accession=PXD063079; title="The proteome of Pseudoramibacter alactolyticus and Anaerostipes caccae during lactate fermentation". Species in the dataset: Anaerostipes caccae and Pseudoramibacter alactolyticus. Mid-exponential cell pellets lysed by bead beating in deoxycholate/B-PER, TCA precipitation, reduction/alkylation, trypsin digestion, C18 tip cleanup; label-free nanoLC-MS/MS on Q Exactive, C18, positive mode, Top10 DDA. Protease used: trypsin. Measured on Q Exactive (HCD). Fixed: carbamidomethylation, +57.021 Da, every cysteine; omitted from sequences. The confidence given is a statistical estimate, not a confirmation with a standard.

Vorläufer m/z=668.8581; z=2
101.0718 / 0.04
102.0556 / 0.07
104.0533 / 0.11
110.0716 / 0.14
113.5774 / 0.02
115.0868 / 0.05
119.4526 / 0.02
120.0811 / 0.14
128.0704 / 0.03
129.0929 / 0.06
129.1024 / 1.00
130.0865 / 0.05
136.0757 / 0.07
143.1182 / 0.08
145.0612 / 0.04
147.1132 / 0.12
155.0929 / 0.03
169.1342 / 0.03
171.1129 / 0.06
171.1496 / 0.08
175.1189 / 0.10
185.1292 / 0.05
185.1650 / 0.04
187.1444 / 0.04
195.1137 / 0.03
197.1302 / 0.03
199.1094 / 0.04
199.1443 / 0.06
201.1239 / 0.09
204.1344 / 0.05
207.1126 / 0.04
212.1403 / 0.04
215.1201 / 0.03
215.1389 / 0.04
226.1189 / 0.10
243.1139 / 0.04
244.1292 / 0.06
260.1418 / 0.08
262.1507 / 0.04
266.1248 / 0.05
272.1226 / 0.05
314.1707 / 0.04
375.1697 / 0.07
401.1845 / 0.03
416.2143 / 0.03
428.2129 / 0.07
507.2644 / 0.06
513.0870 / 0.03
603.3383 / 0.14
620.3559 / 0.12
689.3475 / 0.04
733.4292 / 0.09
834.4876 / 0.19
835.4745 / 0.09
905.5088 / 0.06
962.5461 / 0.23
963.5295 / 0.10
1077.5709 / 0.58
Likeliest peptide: MKDGATILNFAR
Probability: 99%
PTMs: none; Chemical formula: C58H97N17O17S; Monoisotopic mass: 1335.6969 Da; Bond coverage: 9 of 11; Protein: D-3-phosphoglycerate dehydrogenase (pdxB, B0MCE6); Protein's organism: Anaerostipes caccae; Precursor neutral mass: 1335.702 Da; Residues whose order the peaks leave open: N9-A11
Interpreted peaks:
104.0533  M immonium
120.0811  F immonium
175.1189  y1
243.1139  b2-NH3
260.1418  b2
375.1697  b3
507.2644  y4
603.3383  y11 2+
620.3559  y5
733.4292  y6
834.4876  y7
905.5088  y8
962.5461  y9
1077.5709  y10